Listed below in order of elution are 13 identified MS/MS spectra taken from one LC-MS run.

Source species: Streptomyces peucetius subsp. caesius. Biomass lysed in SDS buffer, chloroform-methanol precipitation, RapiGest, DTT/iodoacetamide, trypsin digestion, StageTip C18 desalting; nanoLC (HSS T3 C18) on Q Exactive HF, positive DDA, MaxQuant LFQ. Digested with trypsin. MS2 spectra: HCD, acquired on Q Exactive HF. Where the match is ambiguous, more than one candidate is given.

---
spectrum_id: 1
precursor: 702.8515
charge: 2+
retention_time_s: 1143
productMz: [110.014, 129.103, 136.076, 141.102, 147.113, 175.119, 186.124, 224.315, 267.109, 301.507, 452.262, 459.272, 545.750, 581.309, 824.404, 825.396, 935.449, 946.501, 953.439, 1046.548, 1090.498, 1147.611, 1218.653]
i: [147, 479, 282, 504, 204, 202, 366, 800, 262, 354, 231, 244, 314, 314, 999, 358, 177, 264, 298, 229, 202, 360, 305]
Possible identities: {"KSVHEPMQTGYK": "90%"}
Mass error: +1.2 ppm | Bond coverage: 4 of 11 | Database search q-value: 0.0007
Annotation: 147.11 [y1], 824.40 [y7], 953.44 [y8], 1090.50 [y9], 545.75 [y9^2+], 452.26 [b4], 581.31 [b5], 129.10 [y1-H2O], 136.08 [Y immonium]

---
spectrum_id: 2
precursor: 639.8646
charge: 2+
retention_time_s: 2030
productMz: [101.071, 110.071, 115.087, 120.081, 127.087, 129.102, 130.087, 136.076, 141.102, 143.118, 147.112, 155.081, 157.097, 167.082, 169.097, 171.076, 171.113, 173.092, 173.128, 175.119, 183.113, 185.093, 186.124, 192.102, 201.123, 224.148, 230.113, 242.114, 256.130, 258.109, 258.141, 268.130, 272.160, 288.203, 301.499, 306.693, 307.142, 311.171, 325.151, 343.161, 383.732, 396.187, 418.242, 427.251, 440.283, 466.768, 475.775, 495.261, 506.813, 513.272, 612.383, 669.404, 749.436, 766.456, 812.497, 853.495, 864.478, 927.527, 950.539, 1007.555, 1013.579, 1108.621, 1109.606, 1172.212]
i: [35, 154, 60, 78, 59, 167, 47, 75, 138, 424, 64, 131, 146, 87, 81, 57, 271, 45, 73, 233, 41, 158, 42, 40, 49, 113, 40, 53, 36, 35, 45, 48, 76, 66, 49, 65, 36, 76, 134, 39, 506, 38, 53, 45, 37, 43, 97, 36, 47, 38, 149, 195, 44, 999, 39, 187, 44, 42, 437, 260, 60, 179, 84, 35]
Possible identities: {"AVTGPSPGPVQIR": "99%"}
Mass error: +4.3 ppm | Bond coverage: 9 of 12 | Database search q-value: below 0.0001
Annotation: 175.12 [y1], 288.20 [y2], 612.38 [y5], 669.40 [y6], 766.46 [y7], 383.73 [y7^2+], 853.50 [y8], 427.25 [y8^2+], 950.54 [y9], 475.78 [y9^2+], 1007.56 [y10], 1108.62 [y11], 171.11 [b2], 272.16 [b3], 513.27 [b6], 749.44 [y7-NH3], 418.24 [y8-H2O^2+], 466.77 [y9-H2O^2+], 311.17 [b4-H2O], 495.26 [b6-H2O], 143.12 [a2], 127.09 [int. GP-CO], 155.08 [int. GP], 157.10 [int. PS-CO], 167.08 [int. PS-H2O], 173.13 [int. VT-CO], 183.11 [int. VT-H2O], 185.09 [int. PS], 201.12 [int. VT], 242.11 [int. GPS], 256.13 [int. TGP], 343.16 [int. TGPS], 101.07 [Q immonium]

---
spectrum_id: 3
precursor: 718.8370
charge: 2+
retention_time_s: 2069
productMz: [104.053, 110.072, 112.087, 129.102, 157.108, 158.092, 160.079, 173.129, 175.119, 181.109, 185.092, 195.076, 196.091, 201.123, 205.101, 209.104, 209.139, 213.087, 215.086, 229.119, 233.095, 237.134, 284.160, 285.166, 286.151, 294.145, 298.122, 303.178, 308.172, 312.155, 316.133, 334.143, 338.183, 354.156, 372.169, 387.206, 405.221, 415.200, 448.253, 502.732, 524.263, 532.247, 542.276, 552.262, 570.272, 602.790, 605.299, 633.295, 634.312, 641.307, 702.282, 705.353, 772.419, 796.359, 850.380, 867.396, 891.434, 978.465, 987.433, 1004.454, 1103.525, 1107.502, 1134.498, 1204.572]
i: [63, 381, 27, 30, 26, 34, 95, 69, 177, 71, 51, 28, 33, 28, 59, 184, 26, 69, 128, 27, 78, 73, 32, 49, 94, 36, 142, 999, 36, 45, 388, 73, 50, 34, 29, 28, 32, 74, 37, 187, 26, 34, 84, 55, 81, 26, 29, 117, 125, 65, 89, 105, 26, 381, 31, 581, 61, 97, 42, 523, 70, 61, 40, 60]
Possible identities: {"ETVESWAGETATR": "90%"}
Mass error: +1.1 ppm | Bond coverage: 7 of 12 | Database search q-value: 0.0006
Annotation: 175.12 [y1], 448.25 [y4], 634.31 [y6], 705.35 [y7], 891.43 [y8], 978.47 [y9], 1107.50 [y10], 157.11 [y1-H2O], 158.09 [y1-NH3], 213.09 [b2-H2O], 312.16 [b3-H2O], 112.09 [R-NH3 immonium]

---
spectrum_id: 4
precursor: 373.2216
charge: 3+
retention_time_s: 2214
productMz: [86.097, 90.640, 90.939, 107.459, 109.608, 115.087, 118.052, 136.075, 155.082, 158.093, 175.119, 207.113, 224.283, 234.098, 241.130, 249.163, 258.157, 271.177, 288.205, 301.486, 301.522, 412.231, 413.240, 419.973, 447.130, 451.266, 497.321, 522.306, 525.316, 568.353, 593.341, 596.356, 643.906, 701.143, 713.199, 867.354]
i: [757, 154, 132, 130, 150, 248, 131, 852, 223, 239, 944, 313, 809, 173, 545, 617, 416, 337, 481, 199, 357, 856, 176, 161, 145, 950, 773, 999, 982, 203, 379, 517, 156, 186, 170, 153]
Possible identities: {"TRPGLAAYLR": "99%"}
Mass error: +2.3 ppm | Bond coverage: 7 of 9 | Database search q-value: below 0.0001
Annotation: 175.12 [y1], 288.21 [y2], 451.27 [y3], 522.31 [y4], 593.34 [y5], 258.16 [b2], 412.23 [b4], 525.32 [b5], 596.36 [b6], 158.09 [y1-NH3], 271.18 [y2-NH3], 241.13 [b2-NH3], 497.32 [a5], 155.08 [int. PG], 86.10 [L/I immonium], 136.08 [Y immonium]

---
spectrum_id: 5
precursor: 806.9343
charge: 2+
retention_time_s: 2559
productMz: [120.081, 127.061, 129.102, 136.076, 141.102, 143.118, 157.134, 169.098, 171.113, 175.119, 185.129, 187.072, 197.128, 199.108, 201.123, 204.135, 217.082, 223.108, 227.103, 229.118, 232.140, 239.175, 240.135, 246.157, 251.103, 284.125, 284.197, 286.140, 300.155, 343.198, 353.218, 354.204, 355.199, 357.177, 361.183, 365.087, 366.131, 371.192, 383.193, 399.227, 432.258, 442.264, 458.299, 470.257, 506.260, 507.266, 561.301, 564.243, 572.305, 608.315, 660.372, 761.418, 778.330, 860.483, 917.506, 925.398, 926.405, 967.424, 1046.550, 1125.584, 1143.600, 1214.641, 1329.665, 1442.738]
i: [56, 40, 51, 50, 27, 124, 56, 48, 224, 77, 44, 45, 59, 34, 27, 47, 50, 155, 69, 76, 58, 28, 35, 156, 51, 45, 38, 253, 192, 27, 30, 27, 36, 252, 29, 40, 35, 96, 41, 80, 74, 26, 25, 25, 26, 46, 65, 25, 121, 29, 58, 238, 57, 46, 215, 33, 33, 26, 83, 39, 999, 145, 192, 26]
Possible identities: {"VAIDAPEGVTVETVGR": "99%"}
Mass error: +4.5 ppm | Bond coverage: 13 of 15 | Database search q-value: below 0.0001
Annotation: 175.12 [y1], 232.14 [y2], 432.26 [y4], 561.30 [y5], 660.37 [y6], 761.42 [y7], 860.48 [y8], 917.51 [y9], 1046.55 [y10], 1143.60 [y11], 572.31 [y11^2+], 1214.64 [y12], 1329.67 [y13], 1442.74 [y14], 171.11 [b2], 284.20 [b3], 399.23 [b4], 470.26 [b5], 1125.58 [y11-H2O], 143.12 [a2], 442.26 [a5], 141.10 [int. AP-CO], 157.13 [int. AI-CO], 169.10 [int. AP], 185.13 [int. AI], 187.07 [int. DA], 199.11 [int. PE-CO], 201.12 [int. VT], 227.10 [int. PE], 229.12 [int. ID], 284.13 [int. DAP], 286.14 [int. EGV], 300.16 [int. AID], 371.19 [int. AIDA], 383.19 [int. PEGV]

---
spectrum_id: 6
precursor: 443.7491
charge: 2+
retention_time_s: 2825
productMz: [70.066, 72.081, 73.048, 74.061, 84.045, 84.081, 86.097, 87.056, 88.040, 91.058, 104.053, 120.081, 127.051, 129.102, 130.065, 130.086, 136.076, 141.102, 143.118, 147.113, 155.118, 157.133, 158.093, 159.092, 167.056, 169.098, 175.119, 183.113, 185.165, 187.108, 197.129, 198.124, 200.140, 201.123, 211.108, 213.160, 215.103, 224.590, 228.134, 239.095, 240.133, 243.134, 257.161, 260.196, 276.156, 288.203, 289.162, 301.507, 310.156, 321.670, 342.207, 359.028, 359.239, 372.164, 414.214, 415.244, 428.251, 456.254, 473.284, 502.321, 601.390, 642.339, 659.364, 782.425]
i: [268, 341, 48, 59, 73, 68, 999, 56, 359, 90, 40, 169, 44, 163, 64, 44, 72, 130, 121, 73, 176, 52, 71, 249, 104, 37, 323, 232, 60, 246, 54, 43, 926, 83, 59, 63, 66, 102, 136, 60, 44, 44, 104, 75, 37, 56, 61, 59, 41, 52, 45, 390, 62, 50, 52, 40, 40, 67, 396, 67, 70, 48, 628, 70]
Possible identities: {"NLWNALR": "99%"}
Mass error: +1.8 ppm | Bond coverage: 5 of 6 | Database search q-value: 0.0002
Annotation: 175.12 [y1], 288.20 [y2], 359.24 [y3], 473.28 [y4], 659.36 [y5], 228.13 [b2], 414.21 [b3], 158.09 [y1-NH3], 456.25 [y4-NH3], 642.34 [y5-NH3], 321.67 [y5-NH3^2+], 211.11 [b2-NH3], 87.06 [a1], 200.14 [a2], 372.16 [int. WNA], 86.10 [L/I immonium], 159.09 [W immonium]

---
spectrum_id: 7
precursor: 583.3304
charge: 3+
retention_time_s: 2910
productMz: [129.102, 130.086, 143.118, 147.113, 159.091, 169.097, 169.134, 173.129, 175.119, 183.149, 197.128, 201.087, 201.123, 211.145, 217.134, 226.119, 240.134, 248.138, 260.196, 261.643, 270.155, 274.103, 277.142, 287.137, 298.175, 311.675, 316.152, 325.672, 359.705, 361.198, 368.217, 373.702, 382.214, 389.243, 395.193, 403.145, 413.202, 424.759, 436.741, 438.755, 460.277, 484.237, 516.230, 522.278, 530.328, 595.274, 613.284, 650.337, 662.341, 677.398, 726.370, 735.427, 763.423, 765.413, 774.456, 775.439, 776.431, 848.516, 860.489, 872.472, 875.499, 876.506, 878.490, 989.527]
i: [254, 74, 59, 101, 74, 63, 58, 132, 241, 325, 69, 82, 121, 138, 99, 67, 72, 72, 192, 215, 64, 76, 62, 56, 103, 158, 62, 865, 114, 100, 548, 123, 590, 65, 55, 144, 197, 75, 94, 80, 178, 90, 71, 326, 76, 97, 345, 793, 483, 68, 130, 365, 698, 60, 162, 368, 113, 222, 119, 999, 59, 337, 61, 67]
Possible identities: {"HRLDQLLPLSDAEIK": "99%"}
Mass error: +3.7 ppm | Bond coverage: 9 of 14 | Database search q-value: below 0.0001
Annotation: 147.11 [y1], 260.20 [y2], 389.24 [y3], 460.28 [y4], 662.34 [y6], 872.47 [y8], 436.74 [y8^2+], 522.28 [b4], 261.64 [b4^2+], 650.34 [b5], 325.67 [b5^2+], 763.42 [b6], 382.21 [b6^2+], 876.51 [b7], 438.76 [b7^2+], 129.10 [y1-H2O], 130.09 [y1-NH3], 277.14 [b2-NH3], 373.70 [b6-NH3^2+], 735.43 [a6], 848.52 [a7], 173.13 [int. LS-CO], 183.15 [int. LP-CO], 201.09 [int. AE], 201.12 [int. LS], 211.15 [int. LP], 274.10 [int. SDA], 298.18 [int. PLS], 316.15 [int. LSD], 403.15 [int. SDAE], 413.20 [int. PLSD], 484.24 [int. PLSDA], 613.28 [int. PLSDAE]
Probably co-isolated: EKGVTGQAVTPFLLER, 3+, precursor 582.33. Ions: 175.12 [y1], 530.33 [y4], 677.40 [y5], 774.46 [y6], 875.50 [y7]

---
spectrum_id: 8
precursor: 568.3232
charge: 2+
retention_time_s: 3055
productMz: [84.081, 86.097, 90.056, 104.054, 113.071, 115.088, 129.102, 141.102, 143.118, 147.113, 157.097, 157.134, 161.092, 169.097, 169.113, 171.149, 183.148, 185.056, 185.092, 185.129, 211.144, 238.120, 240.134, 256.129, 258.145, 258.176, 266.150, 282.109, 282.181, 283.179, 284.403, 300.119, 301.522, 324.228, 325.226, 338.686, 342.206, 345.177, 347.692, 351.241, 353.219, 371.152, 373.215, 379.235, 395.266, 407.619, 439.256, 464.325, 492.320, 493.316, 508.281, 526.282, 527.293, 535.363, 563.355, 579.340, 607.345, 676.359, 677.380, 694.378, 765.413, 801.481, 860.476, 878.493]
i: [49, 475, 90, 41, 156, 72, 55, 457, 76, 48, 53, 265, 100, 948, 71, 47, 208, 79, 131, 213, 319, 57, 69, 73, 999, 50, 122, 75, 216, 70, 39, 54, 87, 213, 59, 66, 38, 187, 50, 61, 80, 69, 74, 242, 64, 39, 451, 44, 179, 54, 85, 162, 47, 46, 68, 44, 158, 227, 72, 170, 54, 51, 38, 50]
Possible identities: {"LAPAPLLDSPAA": "99%"}
Mass error: +3.0 ppm | Bond coverage: 8 of 11 | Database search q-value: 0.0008
Annotation: 90.06 [y1], 161.09 [y2], 258.15 [y3], 345.18 [y4], 185.13 [b2], 282.18 [b3], 353.22 [b4], 563.36 [b6], 878.49 [b9], 240.13 [y3-H2O], 765.41 [y8-H2O], 157.13 [a2], 325.23 [a4], 535.36 [a6], 238.12 [int. SPA-H2O], 256.13 [int. SPA], 266.15 [int. PAP], 282.11 [int. DSP-H2O], 300.12 [int. DSP], 324.23 [int. PLL], 379.24 [int. PAPL], 395.27 [int. APLL], 439.26 [int. PLLD], 492.32 [int. PAPLL], 607.35 [int. PAPLLD], 86.10 [L/I immonium]

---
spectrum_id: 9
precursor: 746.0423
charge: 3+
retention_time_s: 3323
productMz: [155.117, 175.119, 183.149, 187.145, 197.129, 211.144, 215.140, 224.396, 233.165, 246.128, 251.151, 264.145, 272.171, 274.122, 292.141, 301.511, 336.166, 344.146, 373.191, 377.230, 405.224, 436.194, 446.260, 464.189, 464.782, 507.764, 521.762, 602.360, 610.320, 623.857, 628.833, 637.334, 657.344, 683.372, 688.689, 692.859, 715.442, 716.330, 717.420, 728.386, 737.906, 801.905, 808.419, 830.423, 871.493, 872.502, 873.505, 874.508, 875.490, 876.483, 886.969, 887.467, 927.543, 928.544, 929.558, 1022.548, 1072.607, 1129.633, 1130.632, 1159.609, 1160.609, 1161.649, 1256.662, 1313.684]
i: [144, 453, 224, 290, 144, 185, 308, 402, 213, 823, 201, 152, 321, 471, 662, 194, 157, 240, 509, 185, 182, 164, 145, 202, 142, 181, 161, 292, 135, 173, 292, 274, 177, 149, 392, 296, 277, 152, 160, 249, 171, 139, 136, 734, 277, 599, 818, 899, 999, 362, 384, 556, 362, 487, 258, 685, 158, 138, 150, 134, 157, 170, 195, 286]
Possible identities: {"GDPGHLGFAAGPHFC(cam)LGSVLAR": "99%"}
Mass error: +1.9 ppm | Bond coverage: 14 of 21 | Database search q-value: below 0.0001
Annotation: 175.12 [y1], 602.36 [y6], 715.44 [y7], 875.49 [y8], 1022.55 [y9], 1159.61 [y10], 1256.66 [y11], 628.83 [y11^2+], 1313.68 [y12], 657.34 [y12^2+], 692.86 [y13^2+], 728.39 [y14^2+], 801.91 [y15^2+], 830.42 [y16^2+], 886.97 [y17^2+], 688.69 [y20^3+], 464.19 [b5], 436.19 [a5], 292.14 [int. PGH], 405.22 [int. PGHL], 887.47 [y17^2+ iso1], 1160.61 [y10 iso1]

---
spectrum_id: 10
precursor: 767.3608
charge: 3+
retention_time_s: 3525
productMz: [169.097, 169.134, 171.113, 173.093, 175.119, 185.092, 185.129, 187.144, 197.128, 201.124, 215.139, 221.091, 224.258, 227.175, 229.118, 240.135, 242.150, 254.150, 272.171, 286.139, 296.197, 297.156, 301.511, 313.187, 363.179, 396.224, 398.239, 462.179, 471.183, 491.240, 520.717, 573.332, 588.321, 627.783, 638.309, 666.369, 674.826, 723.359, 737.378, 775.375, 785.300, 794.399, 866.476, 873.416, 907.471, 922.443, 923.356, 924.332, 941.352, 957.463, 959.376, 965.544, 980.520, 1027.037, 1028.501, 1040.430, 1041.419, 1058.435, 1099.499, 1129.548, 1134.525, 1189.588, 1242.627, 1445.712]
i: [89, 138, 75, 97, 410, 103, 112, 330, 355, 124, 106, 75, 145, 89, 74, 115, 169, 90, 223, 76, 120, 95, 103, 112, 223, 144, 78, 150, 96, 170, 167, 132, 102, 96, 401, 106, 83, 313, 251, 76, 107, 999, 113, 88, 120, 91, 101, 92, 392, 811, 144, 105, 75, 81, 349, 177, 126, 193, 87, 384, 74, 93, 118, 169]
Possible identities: {"SPENGGAGDSSVLTAYGVFQGMR": "99%"}
Mass error: +2.9 ppm | Bond coverage: 13 of 22 | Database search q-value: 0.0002
Annotation: 175.12 [y1], 363.18 [y3], 491.24 [y4], 638.31 [y5], 737.38 [y6], 794.40 [y7], 957.46 [y8], 1028.50 [y9], 1129.55 [y10], 1242.63 [y11], 185.09 [b2], 785.30 [b9], 959.38 [b11], 1058.44 [b12], 941.35 [b11-H2O], 1040.43 [b12-H2O], 1041.42 [b12-NH3], 286.14 [a3], 173.09 [int. TA], 187.14 [int. LT-CO], 197.13 [int. LT-H2O], 215.14 [int. LT], 221.09 [int. YG]

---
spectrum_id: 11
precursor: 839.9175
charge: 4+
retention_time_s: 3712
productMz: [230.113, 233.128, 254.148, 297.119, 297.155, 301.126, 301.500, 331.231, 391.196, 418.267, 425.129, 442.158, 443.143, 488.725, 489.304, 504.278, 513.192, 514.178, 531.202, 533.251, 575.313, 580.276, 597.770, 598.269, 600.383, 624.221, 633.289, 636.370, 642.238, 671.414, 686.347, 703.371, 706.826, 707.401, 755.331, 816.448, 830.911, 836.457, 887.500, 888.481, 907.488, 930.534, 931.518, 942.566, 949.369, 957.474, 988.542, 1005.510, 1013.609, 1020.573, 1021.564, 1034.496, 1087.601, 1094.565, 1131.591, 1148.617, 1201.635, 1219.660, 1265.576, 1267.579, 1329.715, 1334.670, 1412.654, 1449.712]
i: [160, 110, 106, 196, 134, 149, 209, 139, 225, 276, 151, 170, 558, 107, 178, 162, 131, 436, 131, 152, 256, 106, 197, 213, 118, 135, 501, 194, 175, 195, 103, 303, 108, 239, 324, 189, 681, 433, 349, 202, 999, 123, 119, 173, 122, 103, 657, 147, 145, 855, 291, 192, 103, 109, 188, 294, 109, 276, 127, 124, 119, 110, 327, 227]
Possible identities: {"VMHSHFGPTAEAFPVFNGTGANVTALQALTDR": "90%"}
Mass error: +0.0 ppm | Bond coverage: 14 of 31 | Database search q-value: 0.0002
Annotation: 391.20 [y3], 504.28 [y4], 575.31 [y5], 703.37 [y6], 816.45 [y7], 887.50 [y8], 988.54 [y9], 1087.60 [y10], 1201.64 [y11], 1329.72 [y13], 533.25 [b10^2+], 597.77 [b11^2+], 1265.58 [b12], 633.29 [b12^2+], 1412.65 [b13], 706.83 [b13^2+], 686.35 [y6-NH3], 488.73 [b9-H2O^2+], 230.11 [int. TGA], 598.27 [b11^2+ iso1]

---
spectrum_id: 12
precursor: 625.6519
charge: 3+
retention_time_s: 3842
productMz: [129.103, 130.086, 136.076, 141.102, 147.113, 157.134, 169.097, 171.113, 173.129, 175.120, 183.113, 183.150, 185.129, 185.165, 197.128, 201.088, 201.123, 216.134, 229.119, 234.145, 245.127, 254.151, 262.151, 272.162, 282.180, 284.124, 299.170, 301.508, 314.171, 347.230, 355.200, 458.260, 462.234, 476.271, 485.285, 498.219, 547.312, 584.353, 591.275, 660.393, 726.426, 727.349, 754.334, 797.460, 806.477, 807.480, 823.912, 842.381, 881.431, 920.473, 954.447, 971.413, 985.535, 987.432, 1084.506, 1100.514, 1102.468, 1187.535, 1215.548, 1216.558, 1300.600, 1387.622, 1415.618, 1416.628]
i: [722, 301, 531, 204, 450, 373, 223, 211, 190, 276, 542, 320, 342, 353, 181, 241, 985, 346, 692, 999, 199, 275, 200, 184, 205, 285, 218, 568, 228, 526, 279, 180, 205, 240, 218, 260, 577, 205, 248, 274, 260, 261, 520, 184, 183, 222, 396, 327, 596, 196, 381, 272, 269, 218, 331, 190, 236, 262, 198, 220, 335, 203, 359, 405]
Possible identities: {"IDLNRPMDEMLAELSK": "99%"}
Mass error: +3.3 ppm | Bond coverage: 11 of 15 | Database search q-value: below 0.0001
Annotation: 147.11 [y1], 234.15 [y2], 347.23 [y3], 476.27 [y4], 547.31 [y5], 660.39 [y6], 920.47 [y8], 823.91 [y14^2+], 881.43 [y15^2+], 229.12 [b2], 355.20 [b6^2+], 1084.51 [b9], 1215.55 [b10], 129.10 [y1-H2O], 130.09 [y1-NH3], 216.13 [y2-H2O], 458.26 [y4-H2O], 201.12 [a2], 314.17 [int. LAE], 1216.56 [b10 iso1]

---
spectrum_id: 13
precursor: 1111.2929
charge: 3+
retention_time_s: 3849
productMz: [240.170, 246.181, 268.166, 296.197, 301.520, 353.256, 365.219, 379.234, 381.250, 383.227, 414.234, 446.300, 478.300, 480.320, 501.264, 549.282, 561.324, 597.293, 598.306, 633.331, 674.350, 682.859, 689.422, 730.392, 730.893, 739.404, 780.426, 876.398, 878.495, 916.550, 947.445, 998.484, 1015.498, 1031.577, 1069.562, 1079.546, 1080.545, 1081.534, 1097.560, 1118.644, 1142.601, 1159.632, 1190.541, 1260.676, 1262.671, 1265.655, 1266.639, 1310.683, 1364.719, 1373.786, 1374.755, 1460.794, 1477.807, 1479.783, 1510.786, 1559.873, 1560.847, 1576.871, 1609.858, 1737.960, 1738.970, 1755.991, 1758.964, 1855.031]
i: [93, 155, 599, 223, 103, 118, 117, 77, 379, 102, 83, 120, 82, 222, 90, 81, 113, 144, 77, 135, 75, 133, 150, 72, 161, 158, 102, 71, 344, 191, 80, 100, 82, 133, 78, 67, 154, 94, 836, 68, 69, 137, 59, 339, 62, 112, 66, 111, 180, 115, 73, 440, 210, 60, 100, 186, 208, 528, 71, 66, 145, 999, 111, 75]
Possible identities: {"AKVDSPTNQGVPAVLVPVVSLTQDNIKDTVVK": "99%"}
Mass error: +5.1 ppm | Bond coverage: 19 of 31 | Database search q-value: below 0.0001
Annotation: 246.18 [y2], 446.30 [y4], 561.32 [y5], 689.42 [y6], 916.55 [y8], 1031.58 [y9], 1159.63 [y10], 1260.68 [y11], 1373.79 [y12], 1460.79 [y13], 730.89 [y13^2+], 1559.87 [y14], 780.43 [y14^2+], 1755.99 [y16], 878.50 [y16^2+], 1855.03 [y17], 414.23 [b4], 501.26 [b5], 998.48 [b10], 1097.56 [b11], 549.28 [b11^2+], 1265.66 [b13], 633.33 [b13^2+], 1364.72 [b14], 682.86 [b14^2+], 1477.81 [b15], 739.40 [b15^2+], 1576.87 [b16], 1142.60 [y10-NH3], 1737.96 [y16-H2O], 1738.97 [y16-NH3], 1079.55 [b11-H2O], 1080.55 [b11-NH3], 674.35 [b14-NH3^2+], 730.39 [b15-H2O^2+], 1069.56 [a11], 268.17 [int. VPA], 296.20 [int. VPV], 381.25 [int. PAVL], 383.23 [int. PVVS], 480.32 [int. PAVLV]